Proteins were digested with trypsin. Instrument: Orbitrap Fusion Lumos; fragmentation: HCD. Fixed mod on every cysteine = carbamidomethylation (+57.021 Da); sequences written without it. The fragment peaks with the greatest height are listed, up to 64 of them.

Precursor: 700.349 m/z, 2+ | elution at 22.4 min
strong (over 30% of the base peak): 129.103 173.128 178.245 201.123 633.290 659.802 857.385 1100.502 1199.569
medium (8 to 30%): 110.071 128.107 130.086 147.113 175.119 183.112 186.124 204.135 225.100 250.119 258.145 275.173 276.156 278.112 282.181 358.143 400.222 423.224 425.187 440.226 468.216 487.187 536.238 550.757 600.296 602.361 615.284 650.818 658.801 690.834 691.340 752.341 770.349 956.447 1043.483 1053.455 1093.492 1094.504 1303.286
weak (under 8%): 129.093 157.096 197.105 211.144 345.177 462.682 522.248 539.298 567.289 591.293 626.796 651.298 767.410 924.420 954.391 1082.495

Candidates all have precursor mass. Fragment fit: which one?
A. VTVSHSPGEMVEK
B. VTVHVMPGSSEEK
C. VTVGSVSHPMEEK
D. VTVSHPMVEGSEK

The peptide is VTVGSVSHPMEEK (C).

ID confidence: confident
Ions assigned:
147.113 → y1
276.156 → y2
536.238 → y4
633.290 → y5
770.349 → y6
857.385 → y7
956.447 → y8
1043.483 → y9
522.248 → y9++
1100.502 → y10
550.757 → y10++
1199.569 → y11
600.296 → y11++
650.818 → y12++
201.123 → b2
767.410 → b8
129.103 → y1-H2O
130.086 → y1-NH3
258.145 → y2-H2O
615.284 → y5-H2O
752.341 → y6-H2O
1082.495 → y10-H2O
591.293 → y11-H2O++
183.112 → b2-H2O
282.181 → b3-H2O
173.128 → a2
691.340 → prec-H2O++
157.096 → int(VG)
197.105 → int(SH-CO)
225.100 → int(SH)
345.177 → int(TVGS)
358.143 → int(PME)
487.187 → int(PMEE)
110.071 → immonium H